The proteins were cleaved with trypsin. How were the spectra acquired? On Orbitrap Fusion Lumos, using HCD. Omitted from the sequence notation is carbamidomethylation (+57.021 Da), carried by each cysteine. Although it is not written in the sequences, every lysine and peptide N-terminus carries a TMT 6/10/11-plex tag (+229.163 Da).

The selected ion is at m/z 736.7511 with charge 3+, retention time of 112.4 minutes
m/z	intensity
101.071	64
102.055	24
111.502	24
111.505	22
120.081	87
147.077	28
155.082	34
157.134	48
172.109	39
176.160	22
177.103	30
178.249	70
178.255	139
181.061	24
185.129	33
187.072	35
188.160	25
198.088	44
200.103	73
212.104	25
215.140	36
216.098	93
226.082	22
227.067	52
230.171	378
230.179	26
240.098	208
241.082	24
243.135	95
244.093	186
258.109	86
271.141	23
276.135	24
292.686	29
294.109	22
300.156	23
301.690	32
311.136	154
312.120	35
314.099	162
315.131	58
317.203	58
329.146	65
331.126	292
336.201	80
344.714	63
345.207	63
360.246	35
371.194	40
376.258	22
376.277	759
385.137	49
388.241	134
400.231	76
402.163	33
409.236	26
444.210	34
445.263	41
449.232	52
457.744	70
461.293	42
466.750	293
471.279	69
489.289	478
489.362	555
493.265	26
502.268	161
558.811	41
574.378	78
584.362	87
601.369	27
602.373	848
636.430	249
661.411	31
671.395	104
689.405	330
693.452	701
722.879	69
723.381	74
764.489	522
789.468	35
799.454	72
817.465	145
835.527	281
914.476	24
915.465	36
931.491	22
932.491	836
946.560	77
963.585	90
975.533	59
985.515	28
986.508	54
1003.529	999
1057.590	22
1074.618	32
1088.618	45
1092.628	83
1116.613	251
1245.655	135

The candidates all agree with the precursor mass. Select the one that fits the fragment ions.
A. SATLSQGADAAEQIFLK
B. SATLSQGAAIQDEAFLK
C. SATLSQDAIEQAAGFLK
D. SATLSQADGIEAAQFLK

Answer C: SATLSQDAIEQAAGFLK. Totals of matched b and y ions: 9 for A, 9 for B, 18 for C and 12 for D.

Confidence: 0.99
Assigned peaks:
m/z 101.071: Q immonium
m/z 102.055: E immonium
m/z 120.081: F immonium
m/z 157.134: int. AI-28
m/z 172.109: int. QA-28
m/z 185.129: int. AI
m/z 187.072: int. DA
m/z 198.088: int. SQ-18
m/z 200.103: int. QA
m/z 215.140: int. TL
m/z 216.098: int. SQ
m/z 230.171: tag ion
m/z 240.098: int. EQ-18
m/z 243.135: int. IE
m/z 244.093: int. QD
m/z 258.109: int. EQ
m/z 271.141: int. QAA
m/z 276.135: int. AGF
m/z 300.156: int. DAI
m/z 311.136: int. EQA-18
m/z 315.131: int. QDA
m/z 317.203: b1
m/z 329.146: int. EQA
m/z 331.126: int. SQD
m/z 360.246: a2
m/z 371.194: int. IEQ
m/z 376.277: y1
m/z 388.241: b2
m/z 402.163: int. SQDA
m/z 444.210: int. LSQD
m/z 461.293: a3
m/z 471.279: b3-18
m/z 489.289: b3
m/z 489.362: y2
m/z 574.378: a4
m/z 584.362: b4-18
m/z 602.373: b4
m/z 636.430: y3
m/z 661.411: a5
m/z 671.395: b5-18
m/z 689.405: b5
m/z 693.452: y4
m/z 764.489: y5
m/z 789.468: a6
m/z 799.454: b6-18
m/z 817.465: b6
m/z 835.527: y6
m/z 914.476: b7-18
m/z 915.465: b7-17
m/z 932.491: b7
m/z 946.560: y7-17
m/z 963.585: y7
m/z 975.533: a8
m/z 985.515: b8-18
m/z 986.508: b8-17
m/z 1003.529: b8
m/z 1074.618: y8-18
m/z 1088.618: a9
m/z 1092.628: y8
m/z 1116.613: b9
m/z 1245.655: b10